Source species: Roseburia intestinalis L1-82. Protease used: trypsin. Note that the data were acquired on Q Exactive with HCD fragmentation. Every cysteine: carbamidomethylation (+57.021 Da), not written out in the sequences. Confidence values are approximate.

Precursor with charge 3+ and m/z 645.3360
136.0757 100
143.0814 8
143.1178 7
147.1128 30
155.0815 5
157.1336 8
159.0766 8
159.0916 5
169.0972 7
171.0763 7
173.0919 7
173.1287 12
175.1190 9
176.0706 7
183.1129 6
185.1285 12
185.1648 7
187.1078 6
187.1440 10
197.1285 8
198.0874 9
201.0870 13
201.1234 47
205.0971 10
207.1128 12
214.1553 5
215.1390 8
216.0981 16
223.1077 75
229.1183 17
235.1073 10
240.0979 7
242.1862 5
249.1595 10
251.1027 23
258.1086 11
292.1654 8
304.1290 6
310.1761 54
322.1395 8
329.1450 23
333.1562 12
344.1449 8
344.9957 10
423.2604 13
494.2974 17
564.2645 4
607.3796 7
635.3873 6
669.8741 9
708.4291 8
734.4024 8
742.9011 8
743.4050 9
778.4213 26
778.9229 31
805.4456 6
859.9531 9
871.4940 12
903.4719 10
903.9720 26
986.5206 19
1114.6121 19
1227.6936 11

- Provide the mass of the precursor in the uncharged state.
  1932.986 Da, found by subtracting 1.00728 from the m/z and multiplying the difference by 3.

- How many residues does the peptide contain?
  17 residues.

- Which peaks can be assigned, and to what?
  147.1128 y1 +K
310.1761 y2 +Y
423.2604 y3 +L
494.2974 y4 +A
607.3796 y5 +I
708.4291 y6 +T
871.4940 y7 +Y
986.5206 y8 +D
1114.6121 y9 +K
1227.6936 y10 +I
742.9011 y12 2+ +EQ
778.4213 y13 2+ +A
859.9531 y14 2+ +Y
903.4719 y15 2+ +S
216.0981 b3 +GAS
292.1654 y2-H2O
669.8741 y11-NH3 2+
198.0874 b3-H2O
157.1336 internal IA-CO
159.0766 internal AS
173.0919 internal AE-CO
185.1285 internal IA
187.1440 internal TI-CO
197.1285 internal TI-H2O
201.0870 internal AE
207.1128 internal YA-CO
215.1390 internal TI
223.1077 internal SY-CO
235.1073 internal YA
240.0979 internal EQ-H2O
242.1862 internal IK
251.1027 internal SY
258.1086 internal EQ
304.1290 internal ASY-H2O
322.1395 internal ASY
329.1450 internal AEQ
136.0757 imm. Y
743.4050 y12 2+ 13C
778.9229 y13 2+ 13C

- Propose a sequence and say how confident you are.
  GASYAEQIKDYTIALYK (99%)

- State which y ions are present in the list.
  y1, y2, y3, y4, y5, y6, y7, y8, y9, y10, y12, y13, y14 and y15.

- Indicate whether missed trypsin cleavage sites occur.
  1; cleavage was missed after K9.

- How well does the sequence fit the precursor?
  Expected m/z 645.3350; deviation +1.5 ppm.